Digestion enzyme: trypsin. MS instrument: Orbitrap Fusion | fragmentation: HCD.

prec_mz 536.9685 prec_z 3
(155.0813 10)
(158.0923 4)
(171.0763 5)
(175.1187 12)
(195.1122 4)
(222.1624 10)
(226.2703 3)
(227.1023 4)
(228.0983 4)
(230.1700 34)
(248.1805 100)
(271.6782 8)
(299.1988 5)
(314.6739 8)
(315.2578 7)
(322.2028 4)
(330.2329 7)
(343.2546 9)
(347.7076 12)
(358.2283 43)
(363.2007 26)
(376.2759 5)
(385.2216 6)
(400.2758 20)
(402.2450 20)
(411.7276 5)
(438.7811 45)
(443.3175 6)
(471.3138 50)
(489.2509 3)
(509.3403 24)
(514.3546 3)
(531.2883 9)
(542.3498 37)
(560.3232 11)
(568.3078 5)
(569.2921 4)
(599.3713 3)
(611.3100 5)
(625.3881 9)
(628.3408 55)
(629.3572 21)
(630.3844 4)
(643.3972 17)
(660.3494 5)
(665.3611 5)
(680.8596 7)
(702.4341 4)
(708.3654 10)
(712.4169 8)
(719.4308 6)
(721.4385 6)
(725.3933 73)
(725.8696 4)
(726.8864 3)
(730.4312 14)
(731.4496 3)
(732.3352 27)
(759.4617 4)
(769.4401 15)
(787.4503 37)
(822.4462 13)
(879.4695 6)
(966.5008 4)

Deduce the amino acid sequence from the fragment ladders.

Precursor neutral mass is 1607.884 Da (m/z 536.9685, charge state 3+).

y ladder (C-terminus first), start = water + proton (19.018):
y1 175.1187: +156.1009 = R
y(n) 402.2450: +227.1263 = a gap consistent with A + R, or L/I + N, or Q + V
y(n) 531.2883: +129.0433 = E
y(n) 628.3408: +97.0525 = P
y(n) 725.3933: +97.0525 = P
y(n) 822.4462: +97.0529 = P
y(n) 879.4695: +57.0233 = G
y(n) 966.5008: +87.0313 = S
What remains between the final y ion and the whole peptide (MH+)? 642.39 = a gap that this step does not resolve

Here is the b series, read from the N-terminus and starting from a proton (1.007):
b1 358.2283: +357.2210 = Q with the terminal +229.16
b2 471.3138: +113.0855 = L/I
b3 542.3498: +71.0360 = A
b4 643.3972: +101.0474 = T
b5 730.4312: +87.0340 = S
b6 787.4503: +57.0191 = G

Reading, N- to C-terminus: (+229.16)-QLATSGPPPE[227.1263]R (unresolved stretches are given as masses). Any L could be I.

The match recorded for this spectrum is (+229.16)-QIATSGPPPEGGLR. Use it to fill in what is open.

The gap of 227.1263 is GGL, calculated 227.127.
Total: 1607.883 Da calculated, 1607.884 Da from the precursor.

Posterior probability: 99%
Peak identities:
| m/z | ion |
|---|---|
| 155.0813 | internal-GP |
| 158.0923 | y1-NH3 |
| 175.1187 | y1 |
| 195.1122 | internal-PP |
| 227.1023 | internal-PE |
| 230.1700 | whole tag |
| 314.6739 | y6^2 |
| 330.2329 | a1 |
| 358.2283 | b1 |
| 363.2007 | y7^2 |
| 385.2216 | y4-NH3 |
| 402.2450 | y4 |
| 411.7276 | y8^2 |
| 443.3175 | a2 |
| 471.3138 | b2 |
| 514.3546 | a3 |
| 531.2883 | y5 |
| 542.3498 | b3 |
| 611.3100 | y6-NH3 |
| 625.3881 | b4-H2O |
| 628.3408 | y6 |
| 643.3972 | b4 |
| 702.4341 | a5 |
| 708.3654 | y7-NH3 |
| 712.4169 | b5-H2O |
| 725.3933 | y7 |
| 730.4312 | b5 |
| 769.4401 | b6-H2O |
| 787.4503 | b6 |
| 822.4462 | y8 |
| 879.4695 | y9 |
| 966.5008 | y10 |